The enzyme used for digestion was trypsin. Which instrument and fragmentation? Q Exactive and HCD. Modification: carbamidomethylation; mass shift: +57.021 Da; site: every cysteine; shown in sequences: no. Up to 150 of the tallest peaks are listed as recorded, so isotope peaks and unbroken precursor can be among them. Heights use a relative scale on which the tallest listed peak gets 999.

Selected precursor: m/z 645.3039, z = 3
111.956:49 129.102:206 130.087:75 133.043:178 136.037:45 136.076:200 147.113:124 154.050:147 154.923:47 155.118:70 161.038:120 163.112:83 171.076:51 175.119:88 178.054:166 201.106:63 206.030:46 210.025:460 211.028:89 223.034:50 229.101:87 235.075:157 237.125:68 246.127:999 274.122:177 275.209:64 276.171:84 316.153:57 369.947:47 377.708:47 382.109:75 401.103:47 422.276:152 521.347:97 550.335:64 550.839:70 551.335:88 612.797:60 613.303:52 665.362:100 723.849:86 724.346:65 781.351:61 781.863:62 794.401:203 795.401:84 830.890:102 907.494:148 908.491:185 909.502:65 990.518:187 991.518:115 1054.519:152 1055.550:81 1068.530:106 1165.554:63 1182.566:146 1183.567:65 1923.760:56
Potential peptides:
* CIVDTYNCCNLVFKK [0.99]
Modified residues: only the fixed ones
Backbone bonds with an ion: 10 of 14
Ions assigned: 246.127 -> a2; 129.102 -> y1-H2O; 136.076 -> Imm-Y; 908.491 -> y7; 133.043 -> a1; 274.122 -> b2; 422.276 -> y3; 1182.566 -> y9; 147.113 -> y1; 1068.530 -> y8; 830.890 -> y13 2+; 521.347 -> y4; 723.849 -> y11 2+; 276.171 -> int FK; 130.087 -> y1-NH3; 1183.567 -> y9 iso1; 724.346 -> y11 2+ iso1; 909.502 -> y7 iso1; 275.209 -> y2; 1165.554 -> y9-NH3; 781.351 -> y12 2+; 316.153 -> int VDT